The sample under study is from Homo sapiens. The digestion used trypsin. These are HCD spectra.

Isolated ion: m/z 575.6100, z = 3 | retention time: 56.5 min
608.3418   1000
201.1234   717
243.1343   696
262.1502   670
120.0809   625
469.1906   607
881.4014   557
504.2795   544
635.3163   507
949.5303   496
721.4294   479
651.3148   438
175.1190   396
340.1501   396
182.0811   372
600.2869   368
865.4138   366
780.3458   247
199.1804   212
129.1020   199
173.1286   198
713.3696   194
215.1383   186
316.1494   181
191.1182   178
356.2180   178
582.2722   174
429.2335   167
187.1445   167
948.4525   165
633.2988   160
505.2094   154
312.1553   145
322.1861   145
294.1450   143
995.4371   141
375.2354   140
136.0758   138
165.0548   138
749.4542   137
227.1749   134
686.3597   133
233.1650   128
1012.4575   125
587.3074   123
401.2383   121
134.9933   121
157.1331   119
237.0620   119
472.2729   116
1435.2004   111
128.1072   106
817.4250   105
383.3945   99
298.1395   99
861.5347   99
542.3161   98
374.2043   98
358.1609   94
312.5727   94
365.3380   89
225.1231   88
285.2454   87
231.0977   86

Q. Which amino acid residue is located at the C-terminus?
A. Arginine (R).

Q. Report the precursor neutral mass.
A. Mass (neutral) 1723.808 Da, computed as (m/z − 1.00728) × 3.

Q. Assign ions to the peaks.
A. 175.1190 is y1 | 262.1502 is y2 | 375.2354 is y3 | 504.2795 is y4 | 651.3148 is y5 | 780.3458 is y6 | 881.4014 is y7 | 1012.4575 is y8 | 358.1609 is b3 | 600.2869 is b5 | 713.3696 is b6 | 633.2988 is y5-18 | 340.1501 is b3-18 | 469.1906 is b4-18 | 582.2722 is b5-18 | 356.2180 is internal-LEL

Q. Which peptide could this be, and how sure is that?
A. EDLELIMTEM[+15.9949]EISR (confidence 85%)

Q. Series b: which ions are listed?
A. b3, b5 and b6.

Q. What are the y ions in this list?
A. y1, y2, y3, y4, y5, y6, y7 and y8.

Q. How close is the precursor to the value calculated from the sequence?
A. Calculated m/z: 575.6076; error: +4.2 ppm.

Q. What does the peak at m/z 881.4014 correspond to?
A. m/z 881.4014 is y7: the last 7 residues (TEMEISR), charge 1+.